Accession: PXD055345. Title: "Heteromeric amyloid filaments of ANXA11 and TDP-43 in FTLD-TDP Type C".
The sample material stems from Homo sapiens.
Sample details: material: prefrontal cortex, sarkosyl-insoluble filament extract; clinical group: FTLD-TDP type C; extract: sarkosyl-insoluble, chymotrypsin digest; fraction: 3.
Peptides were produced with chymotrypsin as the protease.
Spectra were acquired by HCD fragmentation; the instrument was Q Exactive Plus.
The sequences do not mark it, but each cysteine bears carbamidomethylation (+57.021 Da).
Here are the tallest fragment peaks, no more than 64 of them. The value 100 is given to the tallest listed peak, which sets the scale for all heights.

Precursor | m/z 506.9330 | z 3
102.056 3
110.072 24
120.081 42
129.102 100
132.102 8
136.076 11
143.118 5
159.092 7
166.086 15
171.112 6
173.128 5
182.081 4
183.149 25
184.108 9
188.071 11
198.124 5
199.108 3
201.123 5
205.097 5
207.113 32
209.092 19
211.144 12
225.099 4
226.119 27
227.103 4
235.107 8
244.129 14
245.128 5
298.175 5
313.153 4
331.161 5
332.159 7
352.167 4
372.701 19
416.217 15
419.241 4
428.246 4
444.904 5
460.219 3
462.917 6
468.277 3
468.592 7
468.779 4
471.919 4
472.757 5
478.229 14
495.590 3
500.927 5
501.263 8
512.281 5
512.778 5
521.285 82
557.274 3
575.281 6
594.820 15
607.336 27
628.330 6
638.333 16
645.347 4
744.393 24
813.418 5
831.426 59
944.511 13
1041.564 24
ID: DKSFPISHVRFW
Assignment confidence: 99%
Could also be: -
Modified residues: none
Chemical formula: C73H103N19O17
Cleavages seen: 10 of 11
Protein match: Gap junction alpha-1 protein (GJA1, P17302)
Residues: 67-78
Taxon: Homo sapiens
Neutral mass: 1517.777 Da
Stretches of unproven order: V9-R10
Fragment assignments:
102.056 3 unassigned
110.072 24 imm(H)
120.081 42 imm(F)
129.102 100 unassigned
132.102 8 unassigned
136.076 11 unassigned
143.118 5 unassigned
159.092 7 imm(W)
166.086 15 b_3^2
171.112 6 unassigned
173.128 5 IS-CO internal
182.081 4 unassigned
183.149 25 PI-CO internal
184.108 9 unassigned
188.071 11 unassigned
198.124 5 unassigned
199.108 3 unassigned
201.123 5 IS internal
205.097 5 y_1
207.113 32 SF-CO internal
209.092 19 unassigned
211.144 12 PI internal
225.099 4 SH internal
226.119 27 b_2-H2O
227.103 4 b_2-NH3
235.107 8 SF internal
244.129 14 b_2
245.128 5 FP internal
298.175 5 PIS internal
313.153 4 b_3-H2O
331.161 5 b_3
332.159 7 SFP internal
352.167 4 y_2
372.701 19 y_5^2
416.217 15 y_6^2
419.241 4 unassigned
428.246 4 unassigned
444.904 5 unassigned
460.219 3 b_4-H2O
462.917 6 unassigned
468.277 3 unassigned
468.592 7 y_11^3
468.779 4 unassigned
471.919 4 unassigned
472.757 5 y_7^2
478.229 14 b_4
495.590 3 unassigned
500.927 5 precursor-H2O^3
501.263 8 precursor-NH3^3
512.281 5 y_8-H2O^2
512.778 5 unassigned
521.285 82 y_8^2
557.274 3 b_5-H2O
575.281 6 b_5
594.820 15 y_9^2
607.336 27 y_4
628.330 6 unassigned
638.333 16 y_10^2
645.347 4 unassigned
744.393 24 y_5
813.418 5 y_6-H2O
831.426 59 y_6
944.511 13 y_7
1041.564 24 y_8